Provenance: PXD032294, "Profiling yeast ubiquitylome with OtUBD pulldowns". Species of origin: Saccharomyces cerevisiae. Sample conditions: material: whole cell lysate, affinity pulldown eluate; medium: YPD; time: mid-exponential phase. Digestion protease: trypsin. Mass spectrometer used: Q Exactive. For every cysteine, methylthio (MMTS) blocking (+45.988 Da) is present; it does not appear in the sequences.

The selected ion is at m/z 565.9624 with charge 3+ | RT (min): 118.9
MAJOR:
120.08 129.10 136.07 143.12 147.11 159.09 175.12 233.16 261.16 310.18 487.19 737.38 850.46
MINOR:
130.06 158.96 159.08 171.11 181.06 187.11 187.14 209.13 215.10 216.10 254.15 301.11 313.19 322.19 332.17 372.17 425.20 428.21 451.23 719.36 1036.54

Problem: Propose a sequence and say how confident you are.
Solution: FIVDGQWLPSKDYK, 0.99

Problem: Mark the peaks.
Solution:
120.08	F immonium
737.38	y6
233.16	a2
310.18	y2
261.16	b2
129.10	y1-H2O
136.07	Y immonium
159.09	W immonium
147.11	y1
850.46	y7
487.19	int DGQW
301.11	int DGQ
313.19	int PSK
428.21	int PSKD
719.36	y6-H2O
1036.54	y8
425.20	y3
372.17	int GQW
215.10	int VD
187.11	int VD-CO